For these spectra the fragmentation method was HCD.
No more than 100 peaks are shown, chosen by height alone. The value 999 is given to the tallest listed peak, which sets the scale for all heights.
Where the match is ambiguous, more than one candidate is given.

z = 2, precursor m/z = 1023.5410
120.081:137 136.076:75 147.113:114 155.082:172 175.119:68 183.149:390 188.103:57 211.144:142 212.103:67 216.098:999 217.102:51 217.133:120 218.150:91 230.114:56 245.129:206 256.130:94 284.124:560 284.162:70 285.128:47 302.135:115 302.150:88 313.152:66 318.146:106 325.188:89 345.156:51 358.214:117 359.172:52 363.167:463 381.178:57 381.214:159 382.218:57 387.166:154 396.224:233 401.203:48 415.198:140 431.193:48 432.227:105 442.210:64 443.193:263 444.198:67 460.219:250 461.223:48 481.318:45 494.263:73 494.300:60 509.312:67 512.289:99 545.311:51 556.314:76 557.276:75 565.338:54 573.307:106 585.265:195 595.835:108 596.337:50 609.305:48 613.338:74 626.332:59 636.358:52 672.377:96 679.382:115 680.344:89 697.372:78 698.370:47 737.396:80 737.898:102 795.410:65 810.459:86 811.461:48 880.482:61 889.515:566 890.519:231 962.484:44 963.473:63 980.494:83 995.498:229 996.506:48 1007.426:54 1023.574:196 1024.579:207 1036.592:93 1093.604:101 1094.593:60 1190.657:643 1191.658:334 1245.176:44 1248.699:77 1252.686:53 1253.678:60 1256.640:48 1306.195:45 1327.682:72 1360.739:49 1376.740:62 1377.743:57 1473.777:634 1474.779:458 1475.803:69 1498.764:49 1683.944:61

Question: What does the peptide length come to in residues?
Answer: The peptide is 19 residues long.

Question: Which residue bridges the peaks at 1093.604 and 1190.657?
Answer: Observed 97.053, residue mass 97.053, matched to proline (P).

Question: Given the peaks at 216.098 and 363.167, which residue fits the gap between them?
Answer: Taking the difference yields 147.069, in agreement with phenylalanine (F), residue mass 147.068.

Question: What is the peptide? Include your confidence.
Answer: TNFPIPGEPGFPLNAIYAK
Estimated confidence: very strong

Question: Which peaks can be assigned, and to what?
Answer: y1 147.113; y2 218.150; y3 381.214; y4 494.300; y5 565.338; y6 679.382; y8 889.515; y9 1036.592; y10 1093.604; y11 1190.657; y11²⁺ 595.835; y13 1376.740; y14 1473.777; y14²⁺ 737.396; b2 216.098; b3 363.167; b4 460.219; b5 573.307; y13-NH3²⁺ 680.344; b3-H2O 345.156; b4-H2O 442.210; b4-NH3 443.193; a2 188.103; a4 432.227; a5 545.311; int. PG 155.082; int. PI-CO 183.149; int. PI 211.144; int. FP-CO 217.133; int. FP 245.129; int. PGE 284.124; int. PGF 302.150; int. PLN 325.188; int. FPI 358.214; int. NFP 359.172; int. PGEP 381.178; int. PLNA 396.224; int. EPGF 431.193; int. PIPGE 494.263; int. PLNAI 509.312; int. PGFPL 512.289; int. PGEPGF 585.265; int. PGFPLN 626.332; int. PLNAIY 672.377; F immonium 120.081; Y immonium 136.076; b2 M+1 217.102; int. PGE M+1 285.128; y3 M+1 382.218; b4-NH3 M+1 444.198; b4 M+1 461.223; y11²⁺ M+1 596.337; y14²⁺ M+1 737.898; y8 M+1 890.519; y11 M+1 1191.658; y13 M+1 1377.743; y14 M+1 1474.779